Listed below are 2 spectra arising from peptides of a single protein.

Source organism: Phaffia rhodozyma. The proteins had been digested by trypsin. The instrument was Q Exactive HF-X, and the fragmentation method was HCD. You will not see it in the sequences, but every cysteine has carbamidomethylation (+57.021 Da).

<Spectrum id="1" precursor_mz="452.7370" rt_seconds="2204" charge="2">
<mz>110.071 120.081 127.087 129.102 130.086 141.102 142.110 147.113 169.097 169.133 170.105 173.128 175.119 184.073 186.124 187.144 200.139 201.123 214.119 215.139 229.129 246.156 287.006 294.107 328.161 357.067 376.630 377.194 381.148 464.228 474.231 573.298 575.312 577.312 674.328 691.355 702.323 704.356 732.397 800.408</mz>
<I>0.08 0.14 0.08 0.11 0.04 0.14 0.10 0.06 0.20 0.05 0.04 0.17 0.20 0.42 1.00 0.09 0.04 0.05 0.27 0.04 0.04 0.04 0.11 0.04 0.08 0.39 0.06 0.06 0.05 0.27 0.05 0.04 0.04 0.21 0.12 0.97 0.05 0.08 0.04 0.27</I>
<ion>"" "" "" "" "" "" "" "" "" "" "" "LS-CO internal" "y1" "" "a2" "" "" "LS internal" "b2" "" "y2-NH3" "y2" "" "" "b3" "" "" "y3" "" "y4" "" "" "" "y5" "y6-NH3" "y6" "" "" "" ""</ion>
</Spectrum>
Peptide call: NVNLSMAR
Confidence in the match: almost certain, 99%

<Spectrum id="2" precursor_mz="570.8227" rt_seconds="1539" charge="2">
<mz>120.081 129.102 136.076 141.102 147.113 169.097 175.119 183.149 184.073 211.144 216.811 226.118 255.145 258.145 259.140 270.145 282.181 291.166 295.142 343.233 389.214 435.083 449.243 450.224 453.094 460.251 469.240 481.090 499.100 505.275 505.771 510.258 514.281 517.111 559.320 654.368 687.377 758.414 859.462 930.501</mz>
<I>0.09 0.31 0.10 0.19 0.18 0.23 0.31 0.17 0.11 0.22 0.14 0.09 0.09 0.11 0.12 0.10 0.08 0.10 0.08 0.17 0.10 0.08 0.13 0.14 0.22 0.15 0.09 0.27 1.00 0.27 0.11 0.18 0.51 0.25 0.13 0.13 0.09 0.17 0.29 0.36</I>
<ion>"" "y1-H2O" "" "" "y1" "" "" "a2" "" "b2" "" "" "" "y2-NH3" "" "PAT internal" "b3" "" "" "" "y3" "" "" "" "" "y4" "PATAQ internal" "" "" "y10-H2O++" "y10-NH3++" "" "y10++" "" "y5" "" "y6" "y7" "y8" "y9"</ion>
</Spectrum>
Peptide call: LPATAQVANQK
Confidence in the match: almost certain, 99%

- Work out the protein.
  NADH-dehydrogenase (Ubiquinone) (A0A0F7SRV2).

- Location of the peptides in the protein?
  NVNLSMAR (112-119), LPATAQVANQK (392-402).

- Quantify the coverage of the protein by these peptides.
  Covered: 19 of 496 residues = 4%.